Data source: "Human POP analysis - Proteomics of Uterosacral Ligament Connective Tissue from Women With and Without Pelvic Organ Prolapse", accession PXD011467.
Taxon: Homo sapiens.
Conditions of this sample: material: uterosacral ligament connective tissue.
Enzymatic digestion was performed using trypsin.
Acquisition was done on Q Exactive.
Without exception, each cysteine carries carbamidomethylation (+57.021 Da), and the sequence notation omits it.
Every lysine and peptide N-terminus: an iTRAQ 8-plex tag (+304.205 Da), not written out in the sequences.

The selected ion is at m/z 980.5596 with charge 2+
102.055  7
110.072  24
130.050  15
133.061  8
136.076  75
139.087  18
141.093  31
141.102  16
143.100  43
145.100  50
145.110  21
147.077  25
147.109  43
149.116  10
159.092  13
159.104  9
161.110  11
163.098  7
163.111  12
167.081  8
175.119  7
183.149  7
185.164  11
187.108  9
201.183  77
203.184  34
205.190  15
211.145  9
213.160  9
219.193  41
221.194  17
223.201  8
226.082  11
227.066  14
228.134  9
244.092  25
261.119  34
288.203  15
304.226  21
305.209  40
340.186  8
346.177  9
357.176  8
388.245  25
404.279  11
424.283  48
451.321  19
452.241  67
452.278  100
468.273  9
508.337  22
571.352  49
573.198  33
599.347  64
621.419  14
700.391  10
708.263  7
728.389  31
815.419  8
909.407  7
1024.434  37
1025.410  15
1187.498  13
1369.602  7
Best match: FFPLESWQIGK 98%
Modified residues: only the fixed ones; Calculated monoisotopic mass: 1959.1079 Da; Bond coverage: 5 of 10; Species: Homo sapiens; Neutral mass: 1959.105 Da
Labelled peaks:
imm(E) 102.06
imm(W) 159.09
tag ion 305.21
PLE internal 340.19
a1 424.28
y1 451.32
b1 452.28
y2 508.34
a2 571.35
b2 599.35
y3 621.42